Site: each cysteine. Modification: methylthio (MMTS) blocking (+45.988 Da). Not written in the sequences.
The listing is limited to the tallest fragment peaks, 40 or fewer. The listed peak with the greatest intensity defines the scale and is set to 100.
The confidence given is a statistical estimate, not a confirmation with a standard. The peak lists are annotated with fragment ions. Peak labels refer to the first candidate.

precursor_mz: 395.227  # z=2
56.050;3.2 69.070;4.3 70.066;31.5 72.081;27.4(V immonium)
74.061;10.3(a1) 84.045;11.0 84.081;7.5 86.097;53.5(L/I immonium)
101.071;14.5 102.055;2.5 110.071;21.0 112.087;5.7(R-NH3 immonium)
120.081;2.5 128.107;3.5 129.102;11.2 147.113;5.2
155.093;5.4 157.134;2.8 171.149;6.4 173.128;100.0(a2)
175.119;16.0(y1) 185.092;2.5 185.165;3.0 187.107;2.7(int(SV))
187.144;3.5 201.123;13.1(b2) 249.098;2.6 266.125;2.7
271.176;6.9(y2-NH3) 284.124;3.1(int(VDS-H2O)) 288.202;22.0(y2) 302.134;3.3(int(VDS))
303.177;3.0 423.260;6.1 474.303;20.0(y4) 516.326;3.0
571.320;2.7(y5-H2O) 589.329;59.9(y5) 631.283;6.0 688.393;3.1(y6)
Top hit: TVDSVIR [99%]
Modified residues: none
Chemical formula: C33H60N10O12
Matched intensity: 68%
Backbone bonds with an ion: 5 of 6
Source protein: ER membrane protein complex subunit 1 (EMC1, P25574)
Residues: 378-384
Species: Saccharomyces cerevisiae
Precursor neutral mass: 788.439 Da
Order not shown by the fragments: S4-V5

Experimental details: Sample organism: Saccharomyces cerevisiae. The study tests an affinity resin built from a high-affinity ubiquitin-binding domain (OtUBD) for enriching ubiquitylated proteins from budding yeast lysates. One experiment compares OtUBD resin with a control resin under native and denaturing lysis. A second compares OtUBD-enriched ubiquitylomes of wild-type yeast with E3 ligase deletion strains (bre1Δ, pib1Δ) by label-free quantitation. The sample: material: whole cell lysate, affinity pulldown eluate; medium: YPD; time: mid-exponential phase. The sample was digested using trypsin. The experiment used Q Exactive as its mass spectrometer.